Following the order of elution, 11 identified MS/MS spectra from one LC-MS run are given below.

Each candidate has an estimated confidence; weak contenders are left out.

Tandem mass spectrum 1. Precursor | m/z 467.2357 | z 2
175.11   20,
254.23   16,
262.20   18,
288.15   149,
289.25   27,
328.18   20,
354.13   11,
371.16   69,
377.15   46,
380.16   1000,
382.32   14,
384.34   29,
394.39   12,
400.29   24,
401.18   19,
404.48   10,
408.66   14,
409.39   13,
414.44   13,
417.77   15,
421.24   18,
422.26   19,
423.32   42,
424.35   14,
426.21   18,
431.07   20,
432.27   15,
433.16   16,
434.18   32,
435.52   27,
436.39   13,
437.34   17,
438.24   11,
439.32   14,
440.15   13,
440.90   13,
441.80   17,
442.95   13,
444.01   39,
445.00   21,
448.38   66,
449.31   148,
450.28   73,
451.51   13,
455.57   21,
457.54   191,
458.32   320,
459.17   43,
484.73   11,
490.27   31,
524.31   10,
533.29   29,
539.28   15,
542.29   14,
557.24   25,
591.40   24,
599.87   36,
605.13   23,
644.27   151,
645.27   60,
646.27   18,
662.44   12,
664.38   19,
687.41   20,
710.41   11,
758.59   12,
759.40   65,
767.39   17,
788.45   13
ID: LNDTLDSR
ID confidence: 90%
Labelled peaks:
y1+ 175.11
y3+ 377.15
b4+ 444.01
precursor-H2O++ 458.32
y4+ 490.27
b5+ 557.24
y5+ 591.40
a6+ 644.27
b7+ 759.40

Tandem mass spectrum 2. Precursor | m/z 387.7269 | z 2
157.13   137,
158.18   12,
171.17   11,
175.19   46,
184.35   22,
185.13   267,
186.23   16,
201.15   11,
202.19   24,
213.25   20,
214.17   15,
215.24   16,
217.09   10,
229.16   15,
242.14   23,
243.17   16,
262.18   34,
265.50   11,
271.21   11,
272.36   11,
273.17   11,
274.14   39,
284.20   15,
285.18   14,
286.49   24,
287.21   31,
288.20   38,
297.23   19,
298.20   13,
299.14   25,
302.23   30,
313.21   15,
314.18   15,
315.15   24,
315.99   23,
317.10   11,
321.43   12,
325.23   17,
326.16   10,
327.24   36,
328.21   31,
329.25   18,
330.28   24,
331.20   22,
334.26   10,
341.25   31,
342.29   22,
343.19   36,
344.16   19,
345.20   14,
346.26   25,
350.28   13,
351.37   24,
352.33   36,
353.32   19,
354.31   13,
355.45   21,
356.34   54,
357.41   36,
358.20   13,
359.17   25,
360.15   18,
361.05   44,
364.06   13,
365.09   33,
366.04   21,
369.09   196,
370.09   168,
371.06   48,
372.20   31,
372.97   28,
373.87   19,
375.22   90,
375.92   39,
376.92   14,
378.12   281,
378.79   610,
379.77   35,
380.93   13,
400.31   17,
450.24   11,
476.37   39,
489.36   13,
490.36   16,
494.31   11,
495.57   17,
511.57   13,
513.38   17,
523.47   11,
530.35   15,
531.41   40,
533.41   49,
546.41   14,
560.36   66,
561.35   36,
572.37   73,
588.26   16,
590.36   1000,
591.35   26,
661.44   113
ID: LAGGTLSR
ID confidence: 99%
Labelled peaks:
y1-H2O+ or a2+ 157.13
y1+ 175.19
b2+ 185.13
b3+ 242.14
y2+ 262.18
b4+ 299.14
y3+ 375.22
precursor-H2O++ 378.79
y4+ 476.37
y5+ 533.41
y6+ 590.36
y6+ iso1 591.35
y7+ 661.44

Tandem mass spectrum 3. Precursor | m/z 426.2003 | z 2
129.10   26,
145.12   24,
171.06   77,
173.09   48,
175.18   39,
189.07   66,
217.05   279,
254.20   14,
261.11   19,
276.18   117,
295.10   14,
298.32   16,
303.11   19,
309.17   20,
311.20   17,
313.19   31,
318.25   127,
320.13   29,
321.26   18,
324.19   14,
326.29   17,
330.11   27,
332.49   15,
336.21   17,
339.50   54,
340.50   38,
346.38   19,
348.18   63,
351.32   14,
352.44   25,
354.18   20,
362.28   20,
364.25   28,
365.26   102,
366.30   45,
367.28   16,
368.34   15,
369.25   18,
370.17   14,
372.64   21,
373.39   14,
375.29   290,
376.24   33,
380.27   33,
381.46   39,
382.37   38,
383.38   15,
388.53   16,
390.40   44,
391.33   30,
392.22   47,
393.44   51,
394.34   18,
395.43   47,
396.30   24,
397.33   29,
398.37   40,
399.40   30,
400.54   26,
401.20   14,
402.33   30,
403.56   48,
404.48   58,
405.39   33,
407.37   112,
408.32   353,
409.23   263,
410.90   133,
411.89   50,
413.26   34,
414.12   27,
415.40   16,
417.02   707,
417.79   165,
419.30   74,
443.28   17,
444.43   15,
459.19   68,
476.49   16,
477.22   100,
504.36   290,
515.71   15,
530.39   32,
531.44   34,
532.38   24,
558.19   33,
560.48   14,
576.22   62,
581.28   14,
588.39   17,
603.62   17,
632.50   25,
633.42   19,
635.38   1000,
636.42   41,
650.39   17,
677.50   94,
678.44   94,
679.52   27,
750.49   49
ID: TDMEVTR
ID confidence: 99%
Labelled peaks:
y1+ 175.18
a2+ 189.07
b2+ 217.05
y2+ 276.18
y5++ 318.25
a3+ 320.13
b3-H2O+ 330.11
b3+ 348.18
y3+ 375.29
y3+ iso1 376.24
precursor-H2O++ 417.02
b4-H2O+ 459.19
b4+ 477.22
y4+ 504.36
b5-H2O+ 558.19
b5+ 576.22
y5+ 635.38
y5+ iso1 636.42
y6+ 750.49

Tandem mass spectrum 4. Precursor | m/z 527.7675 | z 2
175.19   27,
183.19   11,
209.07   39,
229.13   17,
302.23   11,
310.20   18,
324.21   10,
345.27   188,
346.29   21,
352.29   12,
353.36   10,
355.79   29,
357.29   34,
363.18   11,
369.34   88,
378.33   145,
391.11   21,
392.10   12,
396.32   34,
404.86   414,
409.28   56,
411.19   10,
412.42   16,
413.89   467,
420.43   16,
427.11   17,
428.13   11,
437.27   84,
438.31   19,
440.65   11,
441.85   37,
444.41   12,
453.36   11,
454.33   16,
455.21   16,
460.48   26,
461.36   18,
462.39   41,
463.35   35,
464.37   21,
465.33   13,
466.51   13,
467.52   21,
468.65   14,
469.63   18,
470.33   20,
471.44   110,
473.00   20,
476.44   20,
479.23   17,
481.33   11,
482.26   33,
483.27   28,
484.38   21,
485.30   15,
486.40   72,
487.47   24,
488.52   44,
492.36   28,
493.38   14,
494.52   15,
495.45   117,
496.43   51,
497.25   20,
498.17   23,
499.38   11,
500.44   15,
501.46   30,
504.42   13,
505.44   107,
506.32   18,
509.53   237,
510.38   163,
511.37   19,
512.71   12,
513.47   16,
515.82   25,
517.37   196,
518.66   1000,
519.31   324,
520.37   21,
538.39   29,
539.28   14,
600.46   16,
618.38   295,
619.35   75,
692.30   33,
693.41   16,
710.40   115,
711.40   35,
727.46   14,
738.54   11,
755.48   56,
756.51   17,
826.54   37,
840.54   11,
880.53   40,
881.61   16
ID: LDAHTGDGIR
ID confidence: 99%
Labelled peaks:
y1+ 175.19
y3+ 345.27
y7-H2O++ 369.34
y7++ 378.33
y8-H2O++ 404.86
a4+ 409.28
y8++ 413.89
b4+ 437.27
b4+ iso1 438.31
y4+ 460.48
y9++ 471.44
y5+ 517.37
precursor-H2O++ 518.66
b5+ 538.39
b5+ iso1 539.28
y6+ 618.38
y6+ iso1 619.35
b7-H2O+ 692.30
b7-H2O+ iso1 693.41
b7+ 710.40
b7+ iso1 711.40
y7+ 755.48
y7+ iso1 756.51
y8+ 826.54
b9+ 880.53
b9+ iso1 881.61

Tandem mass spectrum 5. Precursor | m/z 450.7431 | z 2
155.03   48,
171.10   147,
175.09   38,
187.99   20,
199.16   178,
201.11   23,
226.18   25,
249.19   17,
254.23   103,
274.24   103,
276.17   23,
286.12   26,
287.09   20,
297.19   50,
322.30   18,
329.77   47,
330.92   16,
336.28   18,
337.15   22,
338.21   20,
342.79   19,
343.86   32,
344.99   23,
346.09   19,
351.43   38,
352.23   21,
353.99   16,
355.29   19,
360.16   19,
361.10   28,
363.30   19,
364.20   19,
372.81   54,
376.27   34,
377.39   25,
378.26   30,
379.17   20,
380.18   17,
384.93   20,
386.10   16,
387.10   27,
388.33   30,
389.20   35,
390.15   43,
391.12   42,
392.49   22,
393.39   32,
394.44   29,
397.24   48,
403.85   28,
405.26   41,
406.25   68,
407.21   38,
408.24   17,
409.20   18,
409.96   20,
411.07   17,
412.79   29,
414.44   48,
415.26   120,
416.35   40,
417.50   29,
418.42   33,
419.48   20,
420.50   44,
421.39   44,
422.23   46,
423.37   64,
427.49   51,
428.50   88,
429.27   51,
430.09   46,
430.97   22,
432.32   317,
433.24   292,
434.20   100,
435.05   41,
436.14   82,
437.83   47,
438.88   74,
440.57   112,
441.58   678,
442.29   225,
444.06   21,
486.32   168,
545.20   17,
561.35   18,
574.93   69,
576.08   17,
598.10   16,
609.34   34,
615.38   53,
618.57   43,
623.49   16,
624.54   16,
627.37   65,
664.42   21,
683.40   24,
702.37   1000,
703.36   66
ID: VVSEPDVR
ID confidence: 99%
Labelled peaks:
a2+ 171.10
y1+ 175.09
b2+ 199.16
y2+ 274.24
y3+ 389.20
b4-H2O+ 397.24
b4+ 415.26
b4+ iso1 416.35
precursor-H2O++ 441.58
y4+ 486.32
b6-H2O+ 609.34
y5+ 615.38
b6+ 627.37
y6+ 702.37
y6+ iso1 703.36

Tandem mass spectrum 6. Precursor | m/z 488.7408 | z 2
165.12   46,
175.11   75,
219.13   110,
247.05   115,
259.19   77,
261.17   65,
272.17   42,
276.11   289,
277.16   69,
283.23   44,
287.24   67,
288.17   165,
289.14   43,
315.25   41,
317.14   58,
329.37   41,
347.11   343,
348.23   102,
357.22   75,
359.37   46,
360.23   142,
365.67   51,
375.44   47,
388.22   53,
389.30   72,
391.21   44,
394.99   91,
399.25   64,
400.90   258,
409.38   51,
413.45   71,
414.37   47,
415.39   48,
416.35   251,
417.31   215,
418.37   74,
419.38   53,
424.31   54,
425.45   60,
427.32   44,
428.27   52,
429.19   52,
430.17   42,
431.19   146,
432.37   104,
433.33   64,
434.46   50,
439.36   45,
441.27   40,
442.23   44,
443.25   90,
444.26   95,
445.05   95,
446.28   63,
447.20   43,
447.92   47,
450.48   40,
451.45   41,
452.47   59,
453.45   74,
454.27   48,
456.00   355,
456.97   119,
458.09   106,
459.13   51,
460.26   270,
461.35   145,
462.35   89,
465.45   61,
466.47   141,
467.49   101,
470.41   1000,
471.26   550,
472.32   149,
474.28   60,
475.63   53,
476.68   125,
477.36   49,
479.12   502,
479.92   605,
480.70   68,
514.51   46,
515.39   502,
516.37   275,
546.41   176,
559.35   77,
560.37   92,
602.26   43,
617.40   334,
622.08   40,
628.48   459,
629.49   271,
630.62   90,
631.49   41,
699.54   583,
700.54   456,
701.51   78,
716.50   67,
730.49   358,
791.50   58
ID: DMLAEGVNK
ID confidence: 90%
Labelled peaks:
a2+ 219.13
b2+ 247.05
y2+ 261.17
b3+ or y3+ 360.23
y4+ 417.31
y4+ iso1 418.37
b4+ 431.19
precursor-H2O++ 479.92
y5+ 546.41
b5+ 560.37
y6+ 617.40
y7+ 730.49

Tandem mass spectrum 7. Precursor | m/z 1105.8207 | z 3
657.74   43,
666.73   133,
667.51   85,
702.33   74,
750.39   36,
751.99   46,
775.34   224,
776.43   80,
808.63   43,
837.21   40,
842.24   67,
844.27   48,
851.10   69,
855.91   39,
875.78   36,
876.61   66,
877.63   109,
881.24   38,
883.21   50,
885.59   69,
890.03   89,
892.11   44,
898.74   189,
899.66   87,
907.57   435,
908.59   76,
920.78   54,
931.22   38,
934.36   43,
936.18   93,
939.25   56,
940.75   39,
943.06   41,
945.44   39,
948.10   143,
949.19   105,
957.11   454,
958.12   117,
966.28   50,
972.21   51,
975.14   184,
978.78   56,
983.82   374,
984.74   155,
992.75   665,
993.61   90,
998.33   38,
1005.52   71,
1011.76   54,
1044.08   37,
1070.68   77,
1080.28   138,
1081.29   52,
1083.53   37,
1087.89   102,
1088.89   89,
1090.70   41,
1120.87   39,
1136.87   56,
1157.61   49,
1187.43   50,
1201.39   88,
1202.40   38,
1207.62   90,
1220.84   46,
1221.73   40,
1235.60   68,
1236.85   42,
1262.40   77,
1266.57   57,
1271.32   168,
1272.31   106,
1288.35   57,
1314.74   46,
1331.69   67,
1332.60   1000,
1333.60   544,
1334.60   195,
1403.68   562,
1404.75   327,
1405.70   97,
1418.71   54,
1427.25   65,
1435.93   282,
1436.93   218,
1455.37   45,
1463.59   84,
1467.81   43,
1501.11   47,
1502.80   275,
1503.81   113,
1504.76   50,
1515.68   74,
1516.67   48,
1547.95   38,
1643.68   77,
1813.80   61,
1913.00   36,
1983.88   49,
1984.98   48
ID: SDNEPENEEIRSDGAGIVAPDDETPTWSER
ID confidence: 99%
Labelled peaks:
y11++ 666.73
y6+ 775.34
y6+ iso1 776.43
y15++ 837.21
b16++ 851.10
y7+ 876.61
b17++ 907.57
b18-H2O++ 948.10
b18++ 957.11
b19-H2O++ 983.82
b19++ 992.75
y8+ 1005.52
y20++ 1080.28
y21++ 1136.87
b10+ 1157.61
y22++ 1201.39
y10+ 1235.60
b24++ 1271.32
y11+ 1332.60
y11+ iso1 1333.60
y12+ 1403.68
y12+ iso1 1404.75
y26++ 1435.93
b27++ 1463.59
y13+ 1502.80
y13+ iso1 1503.81
b13+ 1515.68
b13+ iso1 1516.67
b15+ 1643.68
b17+ 1813.80
b18+ 1913.00
b19+ 1983.88

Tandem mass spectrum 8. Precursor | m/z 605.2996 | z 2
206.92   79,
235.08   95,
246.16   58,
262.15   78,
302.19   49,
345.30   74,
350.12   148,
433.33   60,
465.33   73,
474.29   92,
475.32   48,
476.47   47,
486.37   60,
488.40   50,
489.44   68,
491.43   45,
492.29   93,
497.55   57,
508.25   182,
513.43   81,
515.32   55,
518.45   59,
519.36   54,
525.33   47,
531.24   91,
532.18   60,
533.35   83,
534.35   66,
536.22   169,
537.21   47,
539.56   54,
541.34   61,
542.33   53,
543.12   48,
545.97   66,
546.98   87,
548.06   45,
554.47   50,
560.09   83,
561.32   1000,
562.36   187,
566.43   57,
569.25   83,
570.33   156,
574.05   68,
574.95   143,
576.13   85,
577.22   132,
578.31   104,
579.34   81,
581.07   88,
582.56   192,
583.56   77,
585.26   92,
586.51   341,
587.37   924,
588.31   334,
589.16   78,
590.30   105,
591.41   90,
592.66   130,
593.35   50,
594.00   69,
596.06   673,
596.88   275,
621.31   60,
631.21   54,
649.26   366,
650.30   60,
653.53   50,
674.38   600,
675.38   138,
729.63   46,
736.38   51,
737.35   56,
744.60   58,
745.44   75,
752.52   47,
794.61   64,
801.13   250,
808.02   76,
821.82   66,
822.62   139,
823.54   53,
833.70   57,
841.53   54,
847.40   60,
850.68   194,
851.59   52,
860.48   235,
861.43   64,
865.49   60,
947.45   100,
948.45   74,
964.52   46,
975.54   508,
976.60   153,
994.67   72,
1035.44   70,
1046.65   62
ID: YADWLSEVAR
ID confidence: 99%
Labelled peaks:
b2+ 235.08
y2+ 246.16
y3+ 345.30
b3+ 350.12
y4+ 474.29
a4+ 508.25
b4+ 536.22
b4+ iso1 537.21
y5+ 561.32
y5+ iso1 562.36
precursor-H2O++ 596.06
a5+ 621.31
b5-H2O+ 631.21
b5+ 649.26
b5+ iso1 650.30
y6+ 674.38
y6+ iso1 675.38
b6+ 736.38
b7-H2O+ 847.40
y7+ 860.48
y7+ iso1 861.43
b7+ 865.49
b8+ 964.52
y8+ 975.54
y8+ iso1 976.60
b9+ 1035.44

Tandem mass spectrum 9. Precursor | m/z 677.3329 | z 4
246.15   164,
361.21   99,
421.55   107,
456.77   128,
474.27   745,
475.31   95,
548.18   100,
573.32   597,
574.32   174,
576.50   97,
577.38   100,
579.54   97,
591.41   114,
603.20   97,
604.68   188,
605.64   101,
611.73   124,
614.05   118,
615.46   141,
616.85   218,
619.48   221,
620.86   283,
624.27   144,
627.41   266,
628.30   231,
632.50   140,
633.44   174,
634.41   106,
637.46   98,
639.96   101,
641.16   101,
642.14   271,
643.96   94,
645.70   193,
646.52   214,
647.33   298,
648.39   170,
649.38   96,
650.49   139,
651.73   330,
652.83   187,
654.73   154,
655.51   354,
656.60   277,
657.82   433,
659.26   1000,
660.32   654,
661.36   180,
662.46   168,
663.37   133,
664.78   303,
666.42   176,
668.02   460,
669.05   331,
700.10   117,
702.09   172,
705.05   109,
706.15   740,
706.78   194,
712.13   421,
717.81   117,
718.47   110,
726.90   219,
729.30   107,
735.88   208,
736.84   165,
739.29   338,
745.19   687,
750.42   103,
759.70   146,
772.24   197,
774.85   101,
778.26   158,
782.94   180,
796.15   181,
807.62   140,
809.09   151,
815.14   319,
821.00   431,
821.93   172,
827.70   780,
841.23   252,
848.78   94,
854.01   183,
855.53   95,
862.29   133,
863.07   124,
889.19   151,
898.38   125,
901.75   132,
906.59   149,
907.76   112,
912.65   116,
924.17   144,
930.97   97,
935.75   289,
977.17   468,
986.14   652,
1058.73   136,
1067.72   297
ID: LDEDAALLAADGVAEKDGDTYVIDAR
ID confidence: 99%
Labelled peaks:
y2+ 246.15
y3+ 361.21
y4+ 474.27
y4+ iso1 475.31
y5+ 573.32
y5+ iso1 574.32
y13++ 726.90
b20-H2O++ 977.17
b20++ 986.14
b21++ 1067.72

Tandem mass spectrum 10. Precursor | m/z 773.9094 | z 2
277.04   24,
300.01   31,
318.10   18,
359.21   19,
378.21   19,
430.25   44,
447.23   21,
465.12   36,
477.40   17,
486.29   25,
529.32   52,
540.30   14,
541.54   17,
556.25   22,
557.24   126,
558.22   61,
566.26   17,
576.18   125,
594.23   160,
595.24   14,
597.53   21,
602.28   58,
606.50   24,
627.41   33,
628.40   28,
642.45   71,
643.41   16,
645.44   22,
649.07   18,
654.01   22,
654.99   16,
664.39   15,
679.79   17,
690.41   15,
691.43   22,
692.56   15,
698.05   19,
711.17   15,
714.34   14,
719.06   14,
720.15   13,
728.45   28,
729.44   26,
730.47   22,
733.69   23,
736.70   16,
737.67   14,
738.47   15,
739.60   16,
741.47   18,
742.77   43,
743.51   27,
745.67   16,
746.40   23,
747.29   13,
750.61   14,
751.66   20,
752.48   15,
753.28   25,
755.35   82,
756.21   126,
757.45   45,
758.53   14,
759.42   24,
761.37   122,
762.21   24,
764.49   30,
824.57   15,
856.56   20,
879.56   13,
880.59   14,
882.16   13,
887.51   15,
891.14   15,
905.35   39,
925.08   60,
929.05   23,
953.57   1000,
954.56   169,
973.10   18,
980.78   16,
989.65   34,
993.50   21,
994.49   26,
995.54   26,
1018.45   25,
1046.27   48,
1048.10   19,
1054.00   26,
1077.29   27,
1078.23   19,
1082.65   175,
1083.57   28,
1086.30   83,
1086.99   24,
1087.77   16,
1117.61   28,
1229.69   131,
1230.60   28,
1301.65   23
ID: TSEFEPDVIVALAR
ID confidence: 99%
Labelled peaks:
b3-H2O+ 300.01
y4+ 430.25
b4-H2O+ 447.23
b4+ 465.12
y5+ 529.32
b5-H2O+ 576.18
b5+ 594.23
b5+ iso1 595.24
y6+ 642.45
y6+ iso1 643.41
b6+ 691.43
y8+ 856.56
b8+ 905.35
y9+ 953.57
y9+ iso1 954.56
b9+ 1018.45
y10+ 1082.65
y10+ iso1 1083.57
b10+ 1117.61
y11+ 1229.69
y11+ iso1 1230.60
b12+ 1301.65

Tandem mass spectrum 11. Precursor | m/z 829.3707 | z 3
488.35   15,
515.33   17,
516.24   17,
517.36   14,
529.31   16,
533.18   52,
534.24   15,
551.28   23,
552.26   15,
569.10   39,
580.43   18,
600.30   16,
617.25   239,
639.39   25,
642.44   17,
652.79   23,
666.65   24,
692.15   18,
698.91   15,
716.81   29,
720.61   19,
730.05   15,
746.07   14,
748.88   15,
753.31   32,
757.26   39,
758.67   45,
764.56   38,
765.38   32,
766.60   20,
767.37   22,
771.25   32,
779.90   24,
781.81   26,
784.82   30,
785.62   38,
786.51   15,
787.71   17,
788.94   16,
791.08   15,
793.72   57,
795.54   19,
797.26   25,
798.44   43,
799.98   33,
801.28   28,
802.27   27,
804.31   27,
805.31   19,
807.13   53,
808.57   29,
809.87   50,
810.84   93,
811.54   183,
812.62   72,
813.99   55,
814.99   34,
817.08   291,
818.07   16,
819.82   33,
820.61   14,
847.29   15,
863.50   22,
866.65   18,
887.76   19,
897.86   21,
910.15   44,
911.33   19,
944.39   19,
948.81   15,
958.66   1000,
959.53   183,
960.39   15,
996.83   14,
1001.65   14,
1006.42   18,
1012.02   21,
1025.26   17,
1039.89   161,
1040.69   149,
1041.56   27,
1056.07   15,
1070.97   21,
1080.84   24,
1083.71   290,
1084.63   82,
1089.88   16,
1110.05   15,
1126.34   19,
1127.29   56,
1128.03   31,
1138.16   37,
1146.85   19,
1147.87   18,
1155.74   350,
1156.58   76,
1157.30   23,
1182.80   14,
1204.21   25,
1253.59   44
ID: TFSDAVADPYDAPPLSFTDGEDR
ID confidence: 90%
Labelled peaks:
y11++ 617.25
b12+ 1253.59

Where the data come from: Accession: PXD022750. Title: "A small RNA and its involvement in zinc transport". The origin of the sample is Haloferax volcanii. Cells lysed by sonication; cytosolic and membrane fractions separated by ultracentrifugation; 20 µg protein by 1D SDS-PAGE, 10 gel slices, in-gel trypsin digestion; C18 nano-LC (EASY-nLC II), 86 min gradient, LTQ Orbitrap Velos Pro, label-free. Sample conditions: strain: H66; genotype: wild type; material: cells; extract: cytosolic fraction; medium: Hv-Ca medium with uracil; time: exponential phase (OD650 0.6-0.74). The protease here was trypsin. Spectra from LTQ Orbitrap Velos, fragmentation method CID. The fragment scans are low resolution (about ±0.5 m/z).